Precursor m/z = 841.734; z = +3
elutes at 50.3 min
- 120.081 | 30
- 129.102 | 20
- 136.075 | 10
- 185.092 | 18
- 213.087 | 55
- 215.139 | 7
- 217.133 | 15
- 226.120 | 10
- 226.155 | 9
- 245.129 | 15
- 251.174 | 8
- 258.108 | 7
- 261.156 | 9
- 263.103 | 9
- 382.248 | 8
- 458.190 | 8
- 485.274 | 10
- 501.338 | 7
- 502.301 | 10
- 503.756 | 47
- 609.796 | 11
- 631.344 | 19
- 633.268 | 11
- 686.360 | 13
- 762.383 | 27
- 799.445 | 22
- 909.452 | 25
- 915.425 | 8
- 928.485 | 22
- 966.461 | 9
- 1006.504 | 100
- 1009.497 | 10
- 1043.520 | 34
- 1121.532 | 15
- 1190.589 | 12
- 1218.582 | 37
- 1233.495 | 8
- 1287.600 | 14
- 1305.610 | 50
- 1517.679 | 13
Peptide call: KPGVW[Trp->Kynurenin]NLEDFDPDPFMEQLNK [strong, 85%]
Modified residues: oxidation to kynurenine on W5; Matched intensity: 89%; Backbone bonds with an ion: 15 of 20
Fragment ions:
261.156: y2
502.301: y4
631.344: y5
762.383: y6
909.452: y7
1006.504: y8
503.756: y8^2
1121.532: y9
1218.582: y10
609.796: y10^2
226.155: b2
382.248: b4
686.360: b6
799.445: b7
928.485: b8
1043.520: b9
1190.589: b10
1305.610: b11
1517.679: b13
129.102: y1-18
485.274: y4-17
1287.600: b11-18
185.092: internal DP-28
213.087: internal DP
217.133: internal PF-28
245.129: internal PF
258.108: internal EQ
263.103: internal DF
633.268: internal PFMEQ
120.081: immonium F

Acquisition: Organism: Prevotella intermedia ATCC 25611 = DSM 20706. Sample conditions: strain: ATCC 25611. Protein cleavage by trypsin. Instrument of acquisition: Orbitrap Fusion Lumos.